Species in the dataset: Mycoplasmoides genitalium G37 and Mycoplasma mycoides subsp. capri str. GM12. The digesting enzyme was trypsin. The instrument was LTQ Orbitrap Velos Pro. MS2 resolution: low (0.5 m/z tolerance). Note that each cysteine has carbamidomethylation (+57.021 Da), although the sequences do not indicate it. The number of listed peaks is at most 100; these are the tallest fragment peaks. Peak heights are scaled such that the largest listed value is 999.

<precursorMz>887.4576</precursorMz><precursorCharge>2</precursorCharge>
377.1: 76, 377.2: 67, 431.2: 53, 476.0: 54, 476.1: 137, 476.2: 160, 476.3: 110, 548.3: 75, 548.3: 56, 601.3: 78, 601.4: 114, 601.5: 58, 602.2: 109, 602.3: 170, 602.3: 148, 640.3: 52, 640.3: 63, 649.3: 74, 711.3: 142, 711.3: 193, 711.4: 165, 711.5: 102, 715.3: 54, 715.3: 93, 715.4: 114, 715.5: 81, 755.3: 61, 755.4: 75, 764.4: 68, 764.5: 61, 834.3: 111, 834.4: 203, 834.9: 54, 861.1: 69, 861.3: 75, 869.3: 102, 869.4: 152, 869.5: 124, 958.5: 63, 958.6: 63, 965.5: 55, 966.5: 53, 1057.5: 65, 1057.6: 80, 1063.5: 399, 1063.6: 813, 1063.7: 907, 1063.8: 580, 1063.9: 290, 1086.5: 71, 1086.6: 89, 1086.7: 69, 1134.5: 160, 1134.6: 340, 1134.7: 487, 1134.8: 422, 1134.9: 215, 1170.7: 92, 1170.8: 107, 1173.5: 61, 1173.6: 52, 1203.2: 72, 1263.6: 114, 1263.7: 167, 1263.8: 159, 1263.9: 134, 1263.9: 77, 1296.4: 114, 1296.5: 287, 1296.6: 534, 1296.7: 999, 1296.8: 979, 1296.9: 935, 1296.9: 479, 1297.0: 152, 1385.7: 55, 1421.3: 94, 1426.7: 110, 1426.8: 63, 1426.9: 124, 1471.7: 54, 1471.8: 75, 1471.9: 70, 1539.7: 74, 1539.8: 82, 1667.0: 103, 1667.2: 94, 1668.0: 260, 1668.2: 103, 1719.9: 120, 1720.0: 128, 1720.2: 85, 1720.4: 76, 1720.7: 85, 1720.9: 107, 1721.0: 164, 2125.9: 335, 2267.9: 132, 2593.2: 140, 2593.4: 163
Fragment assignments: 601.4 y6, 640.3 b5, 711.3 b6, 764.4 y7, 1063.7 y10, 1134.7 y11, 1173.5 b10, 1263.7 y12, 1426.9 y13, 1471.8 b13, 1539.8 y14
Likeliest peptide: YALYEAPTTYGQIGVK
Chance of being right: 90%
Molecular formula: C83H124N18O25; Precursor error: +1.2 ppm; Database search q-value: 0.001; Source protein: Small ribosomal subunit protein uS3 (rpsC, Q6MSN1); Measured neutral mass: 1772.901 Da; Cleavage: one end was not made by the enzyme